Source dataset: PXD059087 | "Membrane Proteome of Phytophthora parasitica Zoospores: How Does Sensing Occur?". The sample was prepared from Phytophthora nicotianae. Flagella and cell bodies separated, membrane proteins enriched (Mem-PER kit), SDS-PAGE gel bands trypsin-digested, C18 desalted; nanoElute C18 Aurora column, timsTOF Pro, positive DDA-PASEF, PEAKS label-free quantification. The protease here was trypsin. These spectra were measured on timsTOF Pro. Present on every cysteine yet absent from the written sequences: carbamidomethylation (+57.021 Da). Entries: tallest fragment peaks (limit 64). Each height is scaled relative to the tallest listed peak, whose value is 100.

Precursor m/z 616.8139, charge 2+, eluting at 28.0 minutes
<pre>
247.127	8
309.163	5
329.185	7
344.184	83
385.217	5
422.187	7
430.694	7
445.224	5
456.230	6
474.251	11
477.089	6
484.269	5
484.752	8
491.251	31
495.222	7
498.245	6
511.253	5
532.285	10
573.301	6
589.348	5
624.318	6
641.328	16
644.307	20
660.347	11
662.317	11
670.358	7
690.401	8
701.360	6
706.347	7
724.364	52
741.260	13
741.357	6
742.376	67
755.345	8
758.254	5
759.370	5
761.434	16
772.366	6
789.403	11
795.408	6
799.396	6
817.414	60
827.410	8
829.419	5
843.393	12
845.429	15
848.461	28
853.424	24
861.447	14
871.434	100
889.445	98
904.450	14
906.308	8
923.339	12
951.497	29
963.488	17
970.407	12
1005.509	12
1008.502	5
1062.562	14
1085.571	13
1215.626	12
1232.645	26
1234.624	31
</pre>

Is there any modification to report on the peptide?
None.

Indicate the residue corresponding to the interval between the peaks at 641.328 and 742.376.
The distance between the peaks is 101.048, which fits the residue mass of threonine (T), 101.048.

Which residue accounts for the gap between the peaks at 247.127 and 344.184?
The interval measures 97.057 and matches proline (P), residue mass 97.053.

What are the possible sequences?
1. VQTSPAGTFPVE - 0.99

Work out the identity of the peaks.
871.434 (b9-H2O); 889.445 (b9); 344.184 (y3); 742.376 (b8); 817.414 (y8); 724.364 (b8-H2O); 491.251 (y4); 641.328 (b7); 904.450 (y9); 861.447 (a9); 1085.571 (b11); 247.127 (y2); 329.185 (b3); 799.396 (y8-H2O)